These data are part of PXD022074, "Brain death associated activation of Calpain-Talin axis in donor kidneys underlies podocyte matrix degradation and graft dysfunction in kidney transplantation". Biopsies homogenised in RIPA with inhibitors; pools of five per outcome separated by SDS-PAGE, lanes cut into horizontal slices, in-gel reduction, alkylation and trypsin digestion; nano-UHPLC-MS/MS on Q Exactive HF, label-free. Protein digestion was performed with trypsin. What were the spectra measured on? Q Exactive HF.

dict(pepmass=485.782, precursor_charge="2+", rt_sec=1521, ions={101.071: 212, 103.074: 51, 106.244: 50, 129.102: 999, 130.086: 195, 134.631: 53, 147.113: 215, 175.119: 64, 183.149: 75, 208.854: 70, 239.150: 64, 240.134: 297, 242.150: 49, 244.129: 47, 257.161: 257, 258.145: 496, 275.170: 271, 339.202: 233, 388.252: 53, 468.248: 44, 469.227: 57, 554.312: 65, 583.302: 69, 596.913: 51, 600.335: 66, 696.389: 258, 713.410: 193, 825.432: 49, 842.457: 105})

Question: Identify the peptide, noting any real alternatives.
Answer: KDPEIIQK [confident]

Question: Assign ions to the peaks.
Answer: 147.113 y(1); 275.170 y(2); 388.252 y(3); 842.457 y(7); 244.129 b(2); 583.302 b(5); 696.389 b(6); 129.102 y(1)-H2O; 130.086 y(1)-NH3; 257.161 y(2)-H2O; 258.145 y(2)-NH3; 825.432 y(7)-NH3; 101.071 imm. Q

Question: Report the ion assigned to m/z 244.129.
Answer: Peak at m/z 244.129, assigned b(2): the first 2 residues (KD), charge 1+.

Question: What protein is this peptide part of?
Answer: Usherin (USH2A, O75445), residues 1660 to 1667.